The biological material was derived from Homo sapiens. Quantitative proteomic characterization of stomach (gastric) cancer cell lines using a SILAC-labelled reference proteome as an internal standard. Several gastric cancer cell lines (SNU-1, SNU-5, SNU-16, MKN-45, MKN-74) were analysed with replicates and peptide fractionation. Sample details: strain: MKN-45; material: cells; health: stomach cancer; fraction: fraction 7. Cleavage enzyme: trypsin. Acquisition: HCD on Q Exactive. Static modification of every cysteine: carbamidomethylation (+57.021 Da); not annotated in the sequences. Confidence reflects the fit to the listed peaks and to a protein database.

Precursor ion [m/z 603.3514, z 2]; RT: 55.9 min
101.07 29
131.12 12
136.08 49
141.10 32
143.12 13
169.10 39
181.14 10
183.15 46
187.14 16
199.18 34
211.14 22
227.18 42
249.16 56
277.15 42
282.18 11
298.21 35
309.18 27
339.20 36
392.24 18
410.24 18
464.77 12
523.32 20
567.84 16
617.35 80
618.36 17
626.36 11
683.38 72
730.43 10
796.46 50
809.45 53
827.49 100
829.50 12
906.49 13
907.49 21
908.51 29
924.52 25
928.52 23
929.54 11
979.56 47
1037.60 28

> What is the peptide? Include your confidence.
1) APLQLGPSSSIK(+8), firm

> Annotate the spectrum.
101.07 (imm(Q)); 141.10 (a2); 169.10 (b2); 282.18 (b3); 339.20 (internal PLQ); 392.24 (b4-H2O); 410.24 (b4); 523.32 (b5); 567.84 (y11++); 626.36 (y6); 683.38 (y7); 796.46 (y8); 907.49 (y9-NH3); 924.52 (y9); 1037.60 (y10)